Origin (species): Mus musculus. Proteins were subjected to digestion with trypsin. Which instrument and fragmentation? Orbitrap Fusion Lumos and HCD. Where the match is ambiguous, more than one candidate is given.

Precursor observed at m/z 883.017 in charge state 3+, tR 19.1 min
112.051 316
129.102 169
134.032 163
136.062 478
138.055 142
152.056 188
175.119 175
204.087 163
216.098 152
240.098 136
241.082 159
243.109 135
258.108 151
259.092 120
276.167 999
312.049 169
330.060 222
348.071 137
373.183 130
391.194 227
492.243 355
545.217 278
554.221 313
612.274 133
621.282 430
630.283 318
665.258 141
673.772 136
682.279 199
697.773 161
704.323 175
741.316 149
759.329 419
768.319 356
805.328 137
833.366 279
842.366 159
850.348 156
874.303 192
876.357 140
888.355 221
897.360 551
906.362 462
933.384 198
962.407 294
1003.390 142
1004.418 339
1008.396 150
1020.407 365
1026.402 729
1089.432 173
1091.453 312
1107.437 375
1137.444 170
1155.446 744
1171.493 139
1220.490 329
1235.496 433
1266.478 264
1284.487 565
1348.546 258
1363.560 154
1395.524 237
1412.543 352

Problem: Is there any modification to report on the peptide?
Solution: Yes, the peptide carries oxidation on M7 and oxidation on M16.

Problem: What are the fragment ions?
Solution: y(1) +R at 175.119, y(2) +T at 276.167, y(3) +D at 391.194, y(4) +T at 492.243, y(5) +E at 621.282, y(6) +M[Oxidation] at 768.319, y(7) +E at 897.360, y(8) +E at 1026.402, y(9) +E at 1155.446, y(10) +E at 1284.487, y(11) +Q at 1412.543, b(3) +ESR at 373.183, b(5) +QE at 630.283, b(6) +E at 759.329, b(7) +M[Oxidation] at 906.362, b(8) +N at 1020.407, b(9) +S at 1107.437, b(9)++ at 554.221, b(10) +Q at 1235.496, b(11) +Q at 1363.560, b(11)++ at 682.279, y(6)-CH4SO at 704.323, y(7)-CH4SO at 833.366, y(8)-CH4SO at 962.407, y(8)-H2O at 1008.396, y(9)-CH4SO at 1091.453, y(9)-H2O at 1137.444, y(10)-CH4SO at 1220.490, y(10)-H2O at 1266.478, y(11)-CH4SO at 1348.546, y(11)-NH3 at 1395.524, y(11)-H2O++ at 697.773, b(5)-H2O at 612.274, b(6)-H2O at 741.316, b(7)-CH4SO at 842.366, b(7)-H2O at 888.355, b(9)-H2O at 1089.432, b(9)-H2O++ at 545.217, b(10)-CH4SO at 1171.493, b(11)-NH3++ at 673.772, int. SQ at 216.098, int. QE-H2O at 240.098, int. EE-H2O at 241.082, int. QE at 258.108, int. EE at 259.092

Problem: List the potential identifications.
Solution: ESRQEEM[Oxidation]NSQQEEEEM[Oxidation]ETDTR
Est. probability: 99%

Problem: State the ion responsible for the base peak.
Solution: m/z 276.167 represents y(2), namely the last 2 residues (TR), charge 1+.